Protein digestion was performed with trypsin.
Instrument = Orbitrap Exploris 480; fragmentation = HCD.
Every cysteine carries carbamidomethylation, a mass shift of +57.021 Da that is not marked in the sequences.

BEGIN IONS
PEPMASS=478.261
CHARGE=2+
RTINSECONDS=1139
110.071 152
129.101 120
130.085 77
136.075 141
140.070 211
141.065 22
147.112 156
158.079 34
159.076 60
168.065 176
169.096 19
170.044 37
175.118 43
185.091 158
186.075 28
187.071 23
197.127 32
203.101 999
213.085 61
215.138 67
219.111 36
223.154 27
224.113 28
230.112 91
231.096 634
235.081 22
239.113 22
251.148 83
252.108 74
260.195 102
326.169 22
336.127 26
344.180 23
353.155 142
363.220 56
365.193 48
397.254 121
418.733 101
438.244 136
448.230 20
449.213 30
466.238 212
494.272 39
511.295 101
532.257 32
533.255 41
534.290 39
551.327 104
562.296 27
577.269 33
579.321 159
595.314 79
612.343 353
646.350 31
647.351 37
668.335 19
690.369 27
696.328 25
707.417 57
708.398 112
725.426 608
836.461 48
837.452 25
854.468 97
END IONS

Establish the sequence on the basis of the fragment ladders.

Neutral precursor mass: 954.507 Da, from m/z 478.261 at charge 2+.

With water plus a proton (19.018) as the starting point, the y ladder from the C-terminus reads:
y1 147.112: +128.094 = K
y2 260.195: +113.083 = L/I
y3 397.254: +137.059 = H
y4 511.295: +114.041 = N
y5 612.343: +101.048 = T
y6 725.426: +113.083 = L/I
y7 854.468: +129.042 = E
How far from the last y ion to MH+? 101.05 = T

b-ion series, N-terminus onward, starting at 1.007 (a proton):
b2 231.096: +230.089 = perhaps E + T (order unknown)
b3 344.180: +113.084 = L/I
b? 696.328: +352.148 = a gap, not read here
Beyond the last b ion, up to the whole peptide (MH+, less water): 241.18 = perhaps K + L/I (order unknown)

The matched sequence, TELTNHLK, has a theoretical mass of 954.513 Da. These steps cannot tell L from I.

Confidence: very strong, 99%
Peak labels:
147.11  y1 +K
260.20  y2 +L
397.25  y3 +H
511.30  y4 +N
612.34  y5 +T
725.43  y6 +L
363.22  y6²⁺
854.47  y7 +E
231.10  b2 +TE
344.18  b3 +L
696.33  b6 +TNH
129.10  y1-H2O
130.09  y1-NH3
494.27  y4-NH3
595.31  y5-NH3
707.42  y6-H2O
708.40  y6-NH3
836.46  y7-H2O
418.73  y7-H2O²⁺
213.09  b2-H2O
326.17  b3-H2O
203.10  a2
668.34  a6
197.13  internal-LT-H2O
215.14  internal-LT
223.15  internal-HL-CO
224.11  internal-NH-CO
251.15  internal-HL
252.11  internal-NH
353.16  internal-TNH
365.19  internal-NHL
466.24  internal-LTNH
110.07  imm H